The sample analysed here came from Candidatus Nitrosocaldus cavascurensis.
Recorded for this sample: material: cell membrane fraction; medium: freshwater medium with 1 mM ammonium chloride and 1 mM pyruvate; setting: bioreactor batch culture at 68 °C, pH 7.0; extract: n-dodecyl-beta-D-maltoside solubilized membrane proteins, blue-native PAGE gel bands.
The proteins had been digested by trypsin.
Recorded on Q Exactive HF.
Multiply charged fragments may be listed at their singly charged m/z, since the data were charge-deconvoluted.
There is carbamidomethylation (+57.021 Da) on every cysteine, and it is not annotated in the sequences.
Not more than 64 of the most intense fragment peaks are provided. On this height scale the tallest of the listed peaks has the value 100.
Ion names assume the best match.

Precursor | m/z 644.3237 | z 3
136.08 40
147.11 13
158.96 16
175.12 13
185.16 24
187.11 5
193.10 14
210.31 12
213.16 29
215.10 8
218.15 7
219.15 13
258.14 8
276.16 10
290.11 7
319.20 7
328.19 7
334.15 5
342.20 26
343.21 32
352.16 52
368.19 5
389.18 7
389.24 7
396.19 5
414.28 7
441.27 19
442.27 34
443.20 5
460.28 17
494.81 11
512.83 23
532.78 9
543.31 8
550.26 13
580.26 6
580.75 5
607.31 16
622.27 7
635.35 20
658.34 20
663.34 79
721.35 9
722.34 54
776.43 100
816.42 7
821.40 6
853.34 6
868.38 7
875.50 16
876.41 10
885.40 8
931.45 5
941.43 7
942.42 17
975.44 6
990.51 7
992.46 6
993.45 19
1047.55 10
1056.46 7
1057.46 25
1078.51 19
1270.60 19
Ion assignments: 776.43 b7, 663.34 b6, 352.16 b3, 136.08 Y immonium, 213.16 int. IV, 185.16 int. IV-CO, 635.35 a6, 441.27 int. IIVD, 460.28 y4, 607.31 y5, 875.50 b8, 147.11 y1, 550.26 b5, 1047.55 b10, 276.16 y2, 721.35 y6, 215.10 b2, 543.31 y5-CH4SO, 258.14 y2-H2O, 389.24 y3, 328.19 int. IVD, 1056.46 y9, 941.43 y8, 992.46 y9-CH4SO, 334.15 b3-H2O, 187.11 a2
Call: DVHPTIIVDGYNM(+15.99)ALEK 0.99
PTMs: oxidation on M13
Elemental formula: C85H135N21O28S
Precursor error: -0.7 ppm
Intensity explained: 51%
Backbone bonds with an ion: 14 of 16
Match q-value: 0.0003
Species: Candidatus Nitrosocaldus
Order taken from the database: D1-V2, P4-T5